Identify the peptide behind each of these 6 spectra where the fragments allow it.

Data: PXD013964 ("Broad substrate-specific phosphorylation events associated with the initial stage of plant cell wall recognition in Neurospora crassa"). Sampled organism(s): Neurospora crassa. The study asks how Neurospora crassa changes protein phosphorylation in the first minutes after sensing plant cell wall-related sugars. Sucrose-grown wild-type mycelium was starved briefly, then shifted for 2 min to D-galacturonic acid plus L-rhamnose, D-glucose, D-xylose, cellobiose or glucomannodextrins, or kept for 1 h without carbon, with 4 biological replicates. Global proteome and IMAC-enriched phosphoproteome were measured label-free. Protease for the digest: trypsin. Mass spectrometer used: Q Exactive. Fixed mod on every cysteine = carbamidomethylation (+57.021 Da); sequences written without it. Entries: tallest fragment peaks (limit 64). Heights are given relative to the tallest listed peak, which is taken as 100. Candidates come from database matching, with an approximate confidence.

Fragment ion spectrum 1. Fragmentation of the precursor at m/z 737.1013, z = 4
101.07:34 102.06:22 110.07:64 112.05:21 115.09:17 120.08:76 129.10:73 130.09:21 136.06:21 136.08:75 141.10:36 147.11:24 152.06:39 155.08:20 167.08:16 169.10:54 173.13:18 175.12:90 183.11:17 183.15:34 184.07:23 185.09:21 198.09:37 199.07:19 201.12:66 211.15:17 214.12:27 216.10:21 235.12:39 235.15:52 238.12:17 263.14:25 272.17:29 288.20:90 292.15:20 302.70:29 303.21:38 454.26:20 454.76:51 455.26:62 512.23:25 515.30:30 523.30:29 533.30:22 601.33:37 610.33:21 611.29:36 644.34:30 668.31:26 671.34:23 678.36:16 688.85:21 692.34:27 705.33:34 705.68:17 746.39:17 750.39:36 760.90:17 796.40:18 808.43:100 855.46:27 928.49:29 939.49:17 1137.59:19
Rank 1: GRDNS(+79.97)VGSQSPAPLPHQTLDPTSPPGPR
Est. probability: 85%
Runners-up: something unlisted (15%)
Explained peaks: 101.07 -> immonium Q, 110.07 -> immonium H, 175.12 -> y1+, 272.17 -> y2+, 512.23 -> b5-H3PO4+, 523.30 -> y5+, 610.33 -> y6+, 611.29 -> b6-H3PO4+, 668.31 -> b7-H3PO4+, 692.34 -> internal PHQTLD, 746.39 -> y22+++, 750.39 -> y14++, 808.43 -> y8+, 855.46 -> y16++, 939.49 -> y18++, 1137.59 -> y11+

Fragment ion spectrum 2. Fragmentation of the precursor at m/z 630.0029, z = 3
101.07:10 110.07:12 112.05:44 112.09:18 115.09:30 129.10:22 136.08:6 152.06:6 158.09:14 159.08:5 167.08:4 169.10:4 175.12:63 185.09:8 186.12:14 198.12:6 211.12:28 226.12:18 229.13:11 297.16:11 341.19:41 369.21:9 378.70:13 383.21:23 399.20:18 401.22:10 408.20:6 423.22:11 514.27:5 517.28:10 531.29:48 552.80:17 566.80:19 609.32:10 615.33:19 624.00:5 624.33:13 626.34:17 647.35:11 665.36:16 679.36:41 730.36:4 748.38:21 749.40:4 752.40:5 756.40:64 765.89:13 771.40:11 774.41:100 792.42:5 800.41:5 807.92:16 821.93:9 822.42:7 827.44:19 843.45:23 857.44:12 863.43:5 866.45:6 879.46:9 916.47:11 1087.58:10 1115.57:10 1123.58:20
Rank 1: (+42.01)-AARPGNRPAQAPQPSTAR
Est. probability: 99%
Runners-up: none
Explained peaks: 101.07 -> immonium Q, 112.09 -> immonium R-NH3, 158.09 -> y1-NH3+, 167.08 -> b2-H2O+, 169.10 -> internal PA, 175.12 -> y1+, 185.09 -> b2+, 198.12 -> internal PQ-CO, 226.12 -> internal PQ, 229.13 -> y2-NH3+, 297.16 -> internal PAQ, 341.19 -> b3+, 378.70 -> y7++, 383.21 -> b7++, 423.22 -> b8-NH3++, 514.27 -> y5-NH3+, 531.29 -> y5+, 566.80 -> b11++, 609.32 -> b6+, 615.33 -> b12++, 624.00 -> parent-H2O+++, 624.33 -> parent-NH3+++, 679.36 -> b13++, 748.38 -> b7-NH3+, 756.40 -> y7+, 765.89 -> y15-NH3++, 771.40 -> b15++, 774.41 -> y15++, 821.93 -> b16++, 827.44 -> y8+, 843.45 -> y16-H2O++, 857.44 -> b17++, 879.46 -> y17-NH3++, 916.47 -> b9-NH3+, 1115.57 -> b11-NH3+, 1123.58 -> y11+

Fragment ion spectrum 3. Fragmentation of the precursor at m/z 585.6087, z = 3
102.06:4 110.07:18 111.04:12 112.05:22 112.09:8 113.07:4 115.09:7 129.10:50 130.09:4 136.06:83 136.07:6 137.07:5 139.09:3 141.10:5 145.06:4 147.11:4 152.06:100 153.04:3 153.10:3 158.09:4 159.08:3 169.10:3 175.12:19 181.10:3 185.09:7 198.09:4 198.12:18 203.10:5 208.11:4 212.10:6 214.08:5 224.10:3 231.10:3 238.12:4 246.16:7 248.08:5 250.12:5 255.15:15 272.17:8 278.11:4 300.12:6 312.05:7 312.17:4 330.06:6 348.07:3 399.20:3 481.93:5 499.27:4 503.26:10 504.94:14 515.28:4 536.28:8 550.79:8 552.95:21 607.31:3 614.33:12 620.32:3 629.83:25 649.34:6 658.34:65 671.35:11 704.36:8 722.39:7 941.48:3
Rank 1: SGS(+79.97)KGSAAATSRPTSPGR
Est. probability: 60%
Runners-up: S(+79.97)GSKGSAAATSRPTSPGR (25%)
Explained peaks, taking the likeliest candidate: 112.09 -> immonium R-NH3, 145.06 -> b2+, 158.09 -> y1-NH3+, 175.12 -> y1+, 214.08 -> b3-H3PO4+, 312.17 -> y3-NH3+, 399.20 -> b5-H3PO4+, 481.93 -> y15+++, 499.27 -> y5-H2O+, 515.28 -> y10++, 550.79 -> y11++, 552.95 -> parent-H3PO4+++, 614.33 -> y6+, 629.83 -> y13++, 649.34 -> y14-H2O++, 658.34 -> y14++, 722.39 -> y15++, 941.48 -> y9-NH3+

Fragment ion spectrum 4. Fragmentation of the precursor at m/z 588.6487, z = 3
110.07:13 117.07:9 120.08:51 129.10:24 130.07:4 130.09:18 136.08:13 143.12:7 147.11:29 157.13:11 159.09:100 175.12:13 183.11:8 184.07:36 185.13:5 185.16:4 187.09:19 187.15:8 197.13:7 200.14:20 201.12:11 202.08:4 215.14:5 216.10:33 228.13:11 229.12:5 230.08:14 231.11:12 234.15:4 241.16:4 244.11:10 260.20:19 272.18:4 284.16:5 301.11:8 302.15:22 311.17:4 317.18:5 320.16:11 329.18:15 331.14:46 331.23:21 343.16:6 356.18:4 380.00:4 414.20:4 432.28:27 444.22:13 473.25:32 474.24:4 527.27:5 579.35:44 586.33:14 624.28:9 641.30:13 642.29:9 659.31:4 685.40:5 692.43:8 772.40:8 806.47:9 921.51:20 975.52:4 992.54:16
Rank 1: SGWLTNIADNIFTALK
Est. probability: 99%
Runners-up: none
Explained peaks: 117.07 -> a2+, 120.08 -> immonium F, 129.10 -> y1-H2O+, 130.09 -> y1-NH3+, 147.11 -> y1+, 157.13 -> internal IA-CO, 159.09 -> immonium W, 185.13 -> internal IA, 187.15 -> internal LT-CO, 197.13 -> internal LT-H2O, 200.14 -> internal NI-CO, 202.08 -> internal DN-CO, 215.14 -> internal LT, 216.10 -> internal TN, 228.13 -> internal NI, 230.08 -> internal DN, 244.11 -> internal GW, 260.20 -> y2+, 301.11 -> internal ADN, 302.15 -> internal FTA-H2O, 311.17 -> internal LTN-H2O, 320.16 -> internal FTA, 329.18 -> internal LTN, 331.14 -> b3+, 331.23 -> y3+, 343.16 -> internal DNI, 414.20 -> internal NIAD, 432.28 -> y4+, 444.22 -> b4+, 527.27 -> b5-H2O+, 579.35 -> y5+, 641.30 -> b6-H2O+, 642.29 -> b6-NH3+, 659.31 -> b6+, 692.43 -> y6+, 772.40 -> b7+, 806.47 -> y7+, 921.51 -> y8+, 975.52 -> y9-NH3+, 992.54 -> y9+

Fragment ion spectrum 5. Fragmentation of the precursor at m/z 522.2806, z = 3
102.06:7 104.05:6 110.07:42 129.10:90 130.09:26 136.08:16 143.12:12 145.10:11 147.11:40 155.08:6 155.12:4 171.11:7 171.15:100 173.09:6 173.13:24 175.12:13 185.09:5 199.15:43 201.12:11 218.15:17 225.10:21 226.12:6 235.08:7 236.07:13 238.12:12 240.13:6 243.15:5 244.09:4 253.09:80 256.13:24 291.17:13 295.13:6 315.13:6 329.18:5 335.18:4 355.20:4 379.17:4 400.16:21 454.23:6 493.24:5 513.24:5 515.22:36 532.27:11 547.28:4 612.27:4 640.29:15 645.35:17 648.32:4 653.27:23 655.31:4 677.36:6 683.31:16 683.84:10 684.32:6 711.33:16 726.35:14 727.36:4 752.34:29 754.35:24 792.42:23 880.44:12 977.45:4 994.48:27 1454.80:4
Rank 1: VVATTVNKVCASGMK
Est. probability: 99%
Runners-up: none
Explained peaks: 104.05 -> immonium M, 129.10 -> y1-H2O+, 130.09 -> y1-NH3+, 147.11 -> y1+, 171.15 -> a2+, 199.15 -> b2+, 238.12 -> y5-H2O++, 335.18 -> y3+, 493.24 -> y5+, 547.28 -> y10++, 648.32 -> y12++, 653.27 -> y6+, 683.84 -> y13++, 752.34 -> y7+, 880.44 -> y8+, 977.45 -> y9-NH3+, 994.48 -> y9+

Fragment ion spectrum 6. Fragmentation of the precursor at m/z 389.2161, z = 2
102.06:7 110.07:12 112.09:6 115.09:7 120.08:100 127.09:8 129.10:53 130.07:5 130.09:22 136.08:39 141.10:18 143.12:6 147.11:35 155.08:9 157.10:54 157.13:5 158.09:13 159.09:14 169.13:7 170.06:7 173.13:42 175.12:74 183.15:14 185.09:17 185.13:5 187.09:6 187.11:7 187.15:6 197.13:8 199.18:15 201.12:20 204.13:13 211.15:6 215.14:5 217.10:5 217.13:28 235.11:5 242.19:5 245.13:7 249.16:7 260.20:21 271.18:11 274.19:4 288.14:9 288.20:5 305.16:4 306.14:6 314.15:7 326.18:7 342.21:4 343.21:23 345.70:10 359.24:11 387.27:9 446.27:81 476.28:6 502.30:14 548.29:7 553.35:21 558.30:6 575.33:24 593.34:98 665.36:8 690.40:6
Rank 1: SPFSALR
Est. probability: 99%
Runners-up: none
Explained peaks: 112.09 -> immonium R-NH3, 120.08 -> immonium F, 157.10 -> a2+, 157.13 -> internal AL-CO, 158.09 -> y1-NH3+, 175.12 -> y1+, 185.09 -> b2+, 185.13 -> internal AL, 217.10 -> internal FS-H2O, 217.13 -> internal PF-CO, 235.11 -> internal FS, 245.13 -> internal PF, 271.18 -> y2-NH3+, 288.20 -> y2+, 314.15 -> b3-H2O+, 342.21 -> y3-NH3+, 345.70 -> y6++, 359.24 -> y3+, 446.27 -> y4+, 575.33 -> y5-H2O+, 593.34 -> y5+, 690.40 -> y6+